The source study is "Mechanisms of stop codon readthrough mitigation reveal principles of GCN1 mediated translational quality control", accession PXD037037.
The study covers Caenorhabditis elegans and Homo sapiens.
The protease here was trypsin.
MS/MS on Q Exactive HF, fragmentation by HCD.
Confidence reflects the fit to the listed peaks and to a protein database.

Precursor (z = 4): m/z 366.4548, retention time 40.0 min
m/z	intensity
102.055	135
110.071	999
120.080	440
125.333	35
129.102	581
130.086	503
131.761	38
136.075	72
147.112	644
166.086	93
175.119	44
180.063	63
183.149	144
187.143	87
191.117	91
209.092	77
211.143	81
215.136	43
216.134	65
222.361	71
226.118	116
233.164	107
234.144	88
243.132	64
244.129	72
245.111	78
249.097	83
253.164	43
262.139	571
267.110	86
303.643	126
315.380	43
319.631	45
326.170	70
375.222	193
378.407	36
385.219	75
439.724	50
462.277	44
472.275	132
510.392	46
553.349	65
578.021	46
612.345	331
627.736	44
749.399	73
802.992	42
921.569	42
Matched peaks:
147.11	y1
262.14	y2
375.22	y3
472.28	y4
385.22	b3
612.35	b5
749.40	b6
439.72	b7^2
129.10	y1-H2O
130.09	y1-NH3
244.13	y2-H2O
245.11	y2-NH3
253.16	b2-NH3
183.15	internal LP-CO
211.14	internal LP
215.14	internal EL-CO
243.13	internal EL
249.10	internal HE-H2O
267.11	internal HE
326.17	internal PLD
102.06	immonium E
110.07	immonium H
Best match: IRDVQHELPLDK
Est. probability: 99%
Could also be: n/a
Modifications: none
Mass error: -2.6 ppm
Observed mass: 1461.790 Da
Order not shown by the fragments: I1-D3, V4-Q5